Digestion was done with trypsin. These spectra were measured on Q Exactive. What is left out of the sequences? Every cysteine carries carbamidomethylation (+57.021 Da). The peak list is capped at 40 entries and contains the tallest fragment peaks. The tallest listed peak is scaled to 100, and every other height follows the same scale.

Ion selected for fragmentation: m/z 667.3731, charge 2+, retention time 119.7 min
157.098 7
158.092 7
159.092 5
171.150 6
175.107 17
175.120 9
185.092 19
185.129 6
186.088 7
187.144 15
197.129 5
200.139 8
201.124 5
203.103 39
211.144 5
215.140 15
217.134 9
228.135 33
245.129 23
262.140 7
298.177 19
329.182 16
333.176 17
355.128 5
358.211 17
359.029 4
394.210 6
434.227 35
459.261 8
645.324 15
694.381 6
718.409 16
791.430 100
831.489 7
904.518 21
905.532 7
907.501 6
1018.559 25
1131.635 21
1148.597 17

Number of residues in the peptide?
Residues: 12.

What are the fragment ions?
a2+	175.107
b2-H2O+	185.092
internal TI-CO	187.144
internal TI-H2O	197.129
internal IN-CO	200.139
b2+	203.103
internal LP	211.144
internal TI	215.140
internal PF-CO	217.134
internal IN	228.135
internal PF	245.129
y2+	262.140
b3-H2O+	298.177
internal TIN	329.182
y3+	333.176
internal LPF	358.211
y4+	434.227
internal PFIT	459.261
internal PFITAD	645.324
y6+	694.381
y7+	791.430
y8+	904.518
y9+	1018.559
y10+	1131.635

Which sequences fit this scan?
TTINLPFITADK
Assignment confidence: firm

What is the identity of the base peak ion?
The ion at m/z 791.430 is y7+, corresponding to the last 7 residues (PFITADK), charge 1+.

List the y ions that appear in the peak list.
y2, y3, y4, y6, y7, y8, y9 and y10.

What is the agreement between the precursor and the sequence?
Against the calculated m/z of 667.3717, the error is +2.0 ppm.